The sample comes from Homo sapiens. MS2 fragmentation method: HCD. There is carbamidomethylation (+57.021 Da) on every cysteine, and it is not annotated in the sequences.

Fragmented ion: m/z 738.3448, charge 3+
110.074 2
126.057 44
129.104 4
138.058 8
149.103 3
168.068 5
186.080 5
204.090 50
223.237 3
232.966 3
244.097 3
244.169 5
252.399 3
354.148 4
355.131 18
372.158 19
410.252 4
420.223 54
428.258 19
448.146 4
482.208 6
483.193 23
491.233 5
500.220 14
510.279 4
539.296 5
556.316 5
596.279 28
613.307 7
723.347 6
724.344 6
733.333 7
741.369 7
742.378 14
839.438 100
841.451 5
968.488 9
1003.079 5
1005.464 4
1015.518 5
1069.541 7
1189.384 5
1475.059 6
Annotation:
m/z 129.104: y1-H2O
m/z 244.169: y2
m/z 372.158: internal QDQ
m/z 420.223: y8 2+
m/z 428.258: y4
m/z 500.220: internal QDQQ
m/z 539.296: y5-NH3
m/z 556.316: y5
m/z 596.279: internal PGEQPS
m/z 742.378: y7
m/z 839.438: y8
m/z 968.488: y9
m/z 1069.541: y10
Proposed peptides:
1) KQDQQLQNCTEPGEQPSPK as its M+1 isotope, probability 50%
2) KQDQQLQN[Deamidated]CTEPGEQPSPK, probability 10%
3) KQDQQLQ[Deamidated]NCTEPGEQPSPK, probability 10%
4) KQDQQ[Deamidated]LQNCTEPGEQPSPK, probability 10%